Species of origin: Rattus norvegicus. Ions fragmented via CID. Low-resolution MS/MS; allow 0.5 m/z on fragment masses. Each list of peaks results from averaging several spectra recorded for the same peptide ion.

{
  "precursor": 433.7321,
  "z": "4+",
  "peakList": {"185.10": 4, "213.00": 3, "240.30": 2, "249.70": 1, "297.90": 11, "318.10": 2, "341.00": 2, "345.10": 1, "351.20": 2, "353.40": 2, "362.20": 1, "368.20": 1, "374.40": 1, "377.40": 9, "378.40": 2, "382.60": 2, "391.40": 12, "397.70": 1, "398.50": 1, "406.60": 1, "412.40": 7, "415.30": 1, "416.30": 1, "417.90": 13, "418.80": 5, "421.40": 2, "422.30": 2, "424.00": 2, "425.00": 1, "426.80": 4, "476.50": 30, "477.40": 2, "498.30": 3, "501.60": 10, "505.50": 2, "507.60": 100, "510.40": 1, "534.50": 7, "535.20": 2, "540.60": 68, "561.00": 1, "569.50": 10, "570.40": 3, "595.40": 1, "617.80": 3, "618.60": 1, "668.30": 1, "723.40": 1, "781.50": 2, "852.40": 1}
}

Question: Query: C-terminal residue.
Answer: Lysine, i.e. K.

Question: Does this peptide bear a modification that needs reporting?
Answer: No modifications to list.

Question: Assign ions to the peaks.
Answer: 297.90 y5(2+); 426.80 y7(2+); 476.50 y8(2+); 569.50 y9(2+); 617.80 y10(2+); 412.40 y10(3+); 507.60 y12(3+); 540.60 y13(3+); 213.00 b2; 498.30 b4; 391.40 b6(2+); 417.90 y7-18(2+); 501.60 y12-18(3+) or y12-17(3+)

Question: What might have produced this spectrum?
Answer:
* IVREPWVEEDKFGK, almost certain, 99%

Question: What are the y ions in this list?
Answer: y5, y7, y8, y9, y10, y12 and y13.

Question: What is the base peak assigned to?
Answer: m/z 507.60 = y12(3+); the last 12 residues (REPWVEEDKFGK), charge 3+.

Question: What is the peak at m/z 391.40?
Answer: At m/z 391.40: b6(2+), corresponding to the first 6 residues (IVREPW), charge 2+.

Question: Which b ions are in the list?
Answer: b2, b4 and b6.